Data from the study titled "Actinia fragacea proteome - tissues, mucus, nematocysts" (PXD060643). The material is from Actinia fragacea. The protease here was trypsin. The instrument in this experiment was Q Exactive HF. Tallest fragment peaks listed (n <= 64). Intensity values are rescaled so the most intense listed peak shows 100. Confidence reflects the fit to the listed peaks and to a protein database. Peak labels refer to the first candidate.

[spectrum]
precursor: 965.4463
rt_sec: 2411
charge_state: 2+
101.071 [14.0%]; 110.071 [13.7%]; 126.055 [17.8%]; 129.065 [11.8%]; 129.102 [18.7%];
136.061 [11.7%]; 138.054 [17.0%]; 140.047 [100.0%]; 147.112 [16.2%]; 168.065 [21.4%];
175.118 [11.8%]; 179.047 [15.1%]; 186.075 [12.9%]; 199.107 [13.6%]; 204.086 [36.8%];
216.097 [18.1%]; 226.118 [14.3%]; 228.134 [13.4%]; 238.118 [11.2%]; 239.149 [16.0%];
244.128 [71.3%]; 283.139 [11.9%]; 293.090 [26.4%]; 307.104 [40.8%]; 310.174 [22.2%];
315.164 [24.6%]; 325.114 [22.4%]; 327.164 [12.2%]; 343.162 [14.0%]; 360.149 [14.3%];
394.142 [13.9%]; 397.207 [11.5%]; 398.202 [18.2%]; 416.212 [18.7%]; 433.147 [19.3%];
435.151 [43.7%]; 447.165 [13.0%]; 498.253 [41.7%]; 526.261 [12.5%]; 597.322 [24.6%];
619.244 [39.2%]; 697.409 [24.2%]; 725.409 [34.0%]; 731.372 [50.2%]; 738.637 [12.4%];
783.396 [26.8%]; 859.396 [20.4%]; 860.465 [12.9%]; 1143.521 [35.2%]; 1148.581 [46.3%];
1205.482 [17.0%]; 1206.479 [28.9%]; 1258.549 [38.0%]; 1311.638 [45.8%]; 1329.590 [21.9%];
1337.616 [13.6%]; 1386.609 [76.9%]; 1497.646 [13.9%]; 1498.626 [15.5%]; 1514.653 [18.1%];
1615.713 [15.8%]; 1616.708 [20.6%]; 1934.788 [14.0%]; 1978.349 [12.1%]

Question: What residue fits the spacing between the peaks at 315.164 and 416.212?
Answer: The gap amounts to 101.048; the matching residue is threonine (T) at residue mass 101.048.

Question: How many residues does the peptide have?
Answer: It has 19 residues.

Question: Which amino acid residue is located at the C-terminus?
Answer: Residue: lysine (K).

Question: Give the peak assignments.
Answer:
| m/z | ion |
|---|---|
| 147.11 | y1 |
| 310.17 | y2 |
| 397.21 | y3 |
| 498.25 | y4 |
| 597.32 | y5 |
| 783.40 | y6 |
| 1143.52 | y10 |
| 1258.55 | y11 |
| 1329.59 | y12 |
| 1386.61 | y13 |
| 1514.65 | y14 |
| 1615.71 | y15 |
| 244.13 | b3 |
| 315.16 | b4 |
| 416.21 | b5 |
| 129.10 | y1-H2O |
| 1497.65 | y14-NH3 |
| 226.12 | b3-H2O |
| 398.20 | b5-H2O |
| 526.26 | b6-H2O |
| 228.13 | internal GVA |
| 101.07 | imm Q |
| 1616.71 | y15 13C |

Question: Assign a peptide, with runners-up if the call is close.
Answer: SGVATQGADGSSEWVTSYK
Estimated confidence: 0.99

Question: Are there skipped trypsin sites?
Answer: No missed cleavages.

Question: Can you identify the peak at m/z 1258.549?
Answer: Identity of m/z 1258.549: y11 - the last 11 residues (DGSSEWVTSYK), charge 1+.

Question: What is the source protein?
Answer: Sushi, von Willebrand factor type A, EGF and pentraxin domain-containing protein 1-like isoform X1 (LOC116286217, A0A6P8GYC5, Actinia tenebrosa), residues 1716 to 1734.